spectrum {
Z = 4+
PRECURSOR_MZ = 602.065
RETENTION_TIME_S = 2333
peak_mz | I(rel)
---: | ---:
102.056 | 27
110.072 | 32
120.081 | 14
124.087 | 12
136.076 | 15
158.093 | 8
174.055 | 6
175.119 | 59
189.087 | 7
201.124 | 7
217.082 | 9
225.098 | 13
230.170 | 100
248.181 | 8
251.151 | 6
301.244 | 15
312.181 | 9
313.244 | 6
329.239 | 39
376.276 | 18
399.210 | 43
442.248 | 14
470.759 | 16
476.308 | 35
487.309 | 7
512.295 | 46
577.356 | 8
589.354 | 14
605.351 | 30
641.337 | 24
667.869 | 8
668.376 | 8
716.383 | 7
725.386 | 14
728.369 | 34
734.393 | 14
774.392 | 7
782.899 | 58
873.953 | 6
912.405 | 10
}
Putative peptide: [+229.1629]-VFEENK[+229.1629]EDDLSELSHR
P(correct): 99%
Runners-up: none found
Elemental formula: C98[13C]8H167N25[15N]2O36; Monoisotopic mass: 2404.2276 Da; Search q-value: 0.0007; From protein: Protein diaphanous homolog 2 (Diaph2, O70566); Location: 378-393; Species: Mus musculus; Precursor neutral mass: 2404.231 Da
Ion assignments: 175.12 = y1, 312.18 = y2, 399.21 = y3, 512.30 = y4, 641.34 = y5, 728.37 = y6, 329.24 = b1, 476.31 = b2, 605.35 = b3, 734.39 = b4, 667.87 = b7^2+, 725.39 = b8^2+, 782.90 = b9^2+, 158.09 = y1-NH3, 716.38 = b4-H2O, 774.39 = b9-NH3^2+, 873.95 = b11-H2O^2+, 301.24 = a1, 577.36 = a3, 189.09 = SE-CO internal, 201.12 = LS internal, 217.08 = SE internal, 225.10 = SH internal, 487.31 = K[+229.1629]E internal, 102.06 = imm E, 110.07 = imm H, 120.08 = imm F, 230.17 = intact tag, 668.38 = b7^2+ isotope

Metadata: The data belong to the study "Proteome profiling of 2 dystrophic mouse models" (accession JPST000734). The analysed material came from Mus musculus. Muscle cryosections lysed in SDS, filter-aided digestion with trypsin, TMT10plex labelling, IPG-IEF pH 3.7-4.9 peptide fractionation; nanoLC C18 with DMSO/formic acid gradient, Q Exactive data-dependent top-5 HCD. Experimental condition: strain: C57BL/6 background; material: tibialis anterior muscle; health: mixed: healthy and Duchenne muscular dystrophy models; time: 80 weeks of age; multiplexed genotypes: wild type, mdx, mdx52 (3 mice each); fraction: IEF fraction 43. Proteolysis was carried out with trypsin. The fragmentation method was HCD, and the measurements were made on Q Exactive.